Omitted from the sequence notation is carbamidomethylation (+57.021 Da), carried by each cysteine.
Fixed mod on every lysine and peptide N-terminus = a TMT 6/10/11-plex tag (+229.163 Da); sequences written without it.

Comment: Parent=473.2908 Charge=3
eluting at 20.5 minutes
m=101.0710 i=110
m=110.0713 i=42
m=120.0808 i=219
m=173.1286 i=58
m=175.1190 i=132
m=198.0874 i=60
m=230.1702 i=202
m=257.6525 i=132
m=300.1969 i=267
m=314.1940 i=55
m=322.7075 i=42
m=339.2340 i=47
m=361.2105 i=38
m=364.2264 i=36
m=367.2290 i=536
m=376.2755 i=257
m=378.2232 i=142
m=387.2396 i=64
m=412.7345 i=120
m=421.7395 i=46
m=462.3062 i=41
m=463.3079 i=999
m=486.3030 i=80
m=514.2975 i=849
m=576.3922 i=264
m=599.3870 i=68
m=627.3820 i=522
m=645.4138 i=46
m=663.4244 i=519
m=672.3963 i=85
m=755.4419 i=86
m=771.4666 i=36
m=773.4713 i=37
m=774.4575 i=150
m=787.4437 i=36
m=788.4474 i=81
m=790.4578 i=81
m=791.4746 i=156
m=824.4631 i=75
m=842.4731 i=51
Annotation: 101.0710 = imm Q | 110.0713 = imm H | 120.0808 = imm F | 230.1702 = tag ion | 257.6525 = b2++ | 314.1940 = b3++ | 339.2340 = a1+ | 367.2290 = b1+ | 376.2755 = y1+ | 378.2232 = b4++ | 387.2396 = y5-H2O++ | 412.7345 = b5-H2O++ | 421.7395 = b5++ | 463.3079 = y2+ | 486.3030 = a2+ | 514.2975 = b2+ | 576.3922 = y3+ | 599.3870 = a3+ | 627.3820 = b3+ | 645.4138 = y4-H2O+ | 663.4244 = y4+ | 755.4419 = b4+ | 773.4713 = y5-H2O+ | 774.4575 = y5-NH3+ | 824.4631 = b5-H2O+ | 842.4731 = b5+
Sequence: HFIQSLSK [0.99]
Molecular formula: C60[13C]8H110N14[15N]2O16; Precursor mass error: +0.8 ppm; Matched intensity: 83%; Backbone bonds with an ion: 7 of 7; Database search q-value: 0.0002; Protein match: Superkiller complex protein 3 (SKIC3, Q6PGP7); Position in protein: 207-214; Organism: Homo sapiens; Observed mass: 1416.851 Da; Order not fixed by the main ion series: none

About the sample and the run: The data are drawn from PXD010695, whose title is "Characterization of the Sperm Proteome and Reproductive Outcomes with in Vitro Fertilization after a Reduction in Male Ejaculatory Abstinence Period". The sample originates from Homo sapiens. Conditions of this sample: material: sperm from semen; clinical group: normal. Cleaved with trypsin. MS2 spectra: HCD, acquired on Orbitrap Fusion.